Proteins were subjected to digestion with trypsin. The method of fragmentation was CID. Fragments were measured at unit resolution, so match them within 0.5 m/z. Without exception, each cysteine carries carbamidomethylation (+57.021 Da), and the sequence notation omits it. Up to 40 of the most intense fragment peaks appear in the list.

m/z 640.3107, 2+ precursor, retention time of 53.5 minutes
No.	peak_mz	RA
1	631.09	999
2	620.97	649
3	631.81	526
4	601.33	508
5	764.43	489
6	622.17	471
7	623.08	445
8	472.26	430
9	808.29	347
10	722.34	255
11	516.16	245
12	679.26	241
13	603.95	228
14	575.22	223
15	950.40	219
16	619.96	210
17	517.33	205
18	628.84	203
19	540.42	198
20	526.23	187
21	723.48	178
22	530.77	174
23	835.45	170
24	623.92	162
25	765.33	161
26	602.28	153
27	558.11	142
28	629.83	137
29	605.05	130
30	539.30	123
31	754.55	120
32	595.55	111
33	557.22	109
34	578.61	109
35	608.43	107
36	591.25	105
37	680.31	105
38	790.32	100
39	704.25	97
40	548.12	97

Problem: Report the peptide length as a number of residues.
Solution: 11 residues in total.

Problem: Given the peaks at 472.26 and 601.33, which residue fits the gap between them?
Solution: Spacing 129.07 -> glutamate (E), residue mass 129.04.

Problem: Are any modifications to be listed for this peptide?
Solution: No modification to report.

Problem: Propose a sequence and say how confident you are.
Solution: DLTDAYEPLSR
Estimated probability: 99%

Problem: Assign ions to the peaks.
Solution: 631.09 -> precursor-H2O²⁺, 601.33 -> y5, 764.43 -> y6, 472.26 -> y4, 808.29 -> b7, 516.16 -> b5, 679.26 -> b6, 950.40 -> y8, 526.23 -> y9²⁺, 835.45 -> y7, 765.33 -> y6 iso1, 602.28 -> y5 iso1, 680.31 -> b6 iso1, 790.32 -> b7-H2O

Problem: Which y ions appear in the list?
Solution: y4, y5, y6, y7, y8 and y9.